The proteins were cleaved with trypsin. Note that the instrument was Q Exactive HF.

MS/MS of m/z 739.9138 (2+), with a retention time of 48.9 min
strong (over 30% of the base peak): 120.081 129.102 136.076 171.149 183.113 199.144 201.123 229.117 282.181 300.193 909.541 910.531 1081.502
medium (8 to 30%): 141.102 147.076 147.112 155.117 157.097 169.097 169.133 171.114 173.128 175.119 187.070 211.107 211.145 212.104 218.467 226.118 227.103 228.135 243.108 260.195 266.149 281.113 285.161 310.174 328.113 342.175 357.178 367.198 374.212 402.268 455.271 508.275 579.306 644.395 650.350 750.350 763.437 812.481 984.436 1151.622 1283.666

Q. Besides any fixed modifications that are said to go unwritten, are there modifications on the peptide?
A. None.

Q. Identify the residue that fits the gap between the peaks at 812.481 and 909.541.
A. The two peaks differ by 97.060; this matches proline (P), residue mass 97.053.

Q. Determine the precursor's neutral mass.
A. That works out to 1477.813 Da: (m/z − 1.00728) × 2.

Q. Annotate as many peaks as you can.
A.
* 147.11 = y_1 +K
* 260.20 = y_2 +I
* 402.27 = y_4 +AA
* 644.40 = y_6 +LE
* 812.48 = y_8 +PA
* 909.54 = y_9 +P
* 455.27 = y_9^2
* 1151.62 = y_12 +GAN
* 229.12 = b_2 +EV
* 129.10 = y_1-18
* 211.11 = b_2-18
* 310.17 = b_3-18
* 367.20 = b_4-18
* 201.12 = a_2
* 300.19 = a_3
* 228.14 = int. VGA
* 243.11 = int. GAN
* 266.15 = int. PPA
* 282.18 = int. PAL
* 342.18 = int. VGAN
* 508.28 = int. PPALE

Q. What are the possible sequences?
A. EVVGANPPALEAAIK
Est. probability: 0.99

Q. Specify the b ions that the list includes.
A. b2.